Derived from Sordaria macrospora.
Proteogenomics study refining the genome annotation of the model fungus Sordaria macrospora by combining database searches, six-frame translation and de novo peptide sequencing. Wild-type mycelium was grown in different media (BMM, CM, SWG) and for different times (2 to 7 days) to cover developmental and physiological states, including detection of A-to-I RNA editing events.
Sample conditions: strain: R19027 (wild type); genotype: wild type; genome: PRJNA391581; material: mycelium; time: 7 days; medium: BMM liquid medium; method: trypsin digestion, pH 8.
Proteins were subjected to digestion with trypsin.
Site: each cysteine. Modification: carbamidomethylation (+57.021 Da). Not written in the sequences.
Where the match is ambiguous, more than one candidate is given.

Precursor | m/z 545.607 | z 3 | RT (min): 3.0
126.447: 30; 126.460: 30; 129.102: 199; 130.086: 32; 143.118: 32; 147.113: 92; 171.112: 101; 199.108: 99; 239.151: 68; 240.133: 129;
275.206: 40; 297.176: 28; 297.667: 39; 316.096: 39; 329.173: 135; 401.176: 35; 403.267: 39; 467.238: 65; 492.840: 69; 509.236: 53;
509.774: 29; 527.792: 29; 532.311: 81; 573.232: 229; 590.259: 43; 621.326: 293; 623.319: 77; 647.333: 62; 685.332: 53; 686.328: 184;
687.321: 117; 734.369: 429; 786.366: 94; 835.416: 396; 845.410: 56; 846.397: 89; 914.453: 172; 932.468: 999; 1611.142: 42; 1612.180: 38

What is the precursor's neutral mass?
Evaluating 3 × (m/z − 1.00728) gives 1633.799 Da.

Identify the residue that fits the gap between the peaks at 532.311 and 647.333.
A gap of 115.022 fits aspartate (D), residue mass 115.027.

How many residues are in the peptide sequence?
The peptide has 14 residues.

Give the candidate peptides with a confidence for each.
QKEM(+15.99)GLPTSDEQKK 99%

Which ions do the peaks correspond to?
932.468 y8
734.369 y6
835.416 y7
573.232 b5-NH3
129.102 y1-H2O
914.453 y8-H2O
240.133 b2-NH3
171.112 internal GL
199.108 internal PT
147.113 y1
532.311 y4
239.151 b2-H2O
647.333 y5
685.332 b6-H2O
590.259 b5
275.206 y2
403.267 y3
130.086 y1-NH3
143.118 internal GL-CO